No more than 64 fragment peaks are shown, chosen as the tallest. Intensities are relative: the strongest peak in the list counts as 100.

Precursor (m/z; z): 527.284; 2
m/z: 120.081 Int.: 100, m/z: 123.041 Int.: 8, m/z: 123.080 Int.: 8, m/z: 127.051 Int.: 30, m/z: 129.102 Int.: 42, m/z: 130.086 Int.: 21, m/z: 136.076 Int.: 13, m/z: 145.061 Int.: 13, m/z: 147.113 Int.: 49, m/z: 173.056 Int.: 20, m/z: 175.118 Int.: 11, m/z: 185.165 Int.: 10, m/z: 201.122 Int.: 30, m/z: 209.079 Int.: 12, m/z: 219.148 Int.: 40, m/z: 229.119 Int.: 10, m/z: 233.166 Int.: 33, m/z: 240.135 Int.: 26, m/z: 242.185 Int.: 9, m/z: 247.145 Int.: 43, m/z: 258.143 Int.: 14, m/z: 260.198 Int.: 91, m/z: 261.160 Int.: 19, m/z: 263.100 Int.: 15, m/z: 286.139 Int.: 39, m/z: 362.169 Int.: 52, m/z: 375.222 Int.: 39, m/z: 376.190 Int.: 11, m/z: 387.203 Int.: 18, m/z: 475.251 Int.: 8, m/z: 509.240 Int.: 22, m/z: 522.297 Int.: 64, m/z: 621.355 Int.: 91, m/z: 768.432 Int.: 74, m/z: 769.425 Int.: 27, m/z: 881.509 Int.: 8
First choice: GDLFVFDLK - almost certain
Modified residues: none
Elemental formula: C51H76N10O14
Monoisotopic mass: 1052.5542 Da
Share of listed intensity explained: 85%
Bond coverage: 7 of 8
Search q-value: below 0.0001
From protein: Beta-mannosidase (Manba, Q4FZV0)
Residues: 812-820
Protein's organism: Rattus norvegicus
Measured neutral mass: 1052.553 Da
Matched peaks: 120.081 [immonium F]; 260.198 [y2+]; 621.355 [y5+]; 768.432 [y6+]; 522.297 [y4+]; 362.169 [internal VFD]; 147.113 [y1+]; 247.145 [internal FV]; 129.102 [y1-H2O+]; 219.148 [internal FV-CO]; 286.139 [b3+]; 375.222 [y3+]; 233.166 [internal LF-CO]; 201.122 [internal DL-CO]; 509.240 [internal FVFD]; 130.086 [y1-NH3+]; 173.056 [b2+]; 261.160 [internal LF]; 263.100 [internal FD]; 258.143 [a3+]; 145.061 [a2+]; 229.119 [internal DL]; 242.185 [y2-H2O+]; 475.251 [internal DLFV]; 881.509 [y7+]

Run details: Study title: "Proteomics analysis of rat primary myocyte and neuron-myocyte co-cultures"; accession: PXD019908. Species of origin: Rattus norvegicus. Protease: trypsin. Recorded on Q Exactive.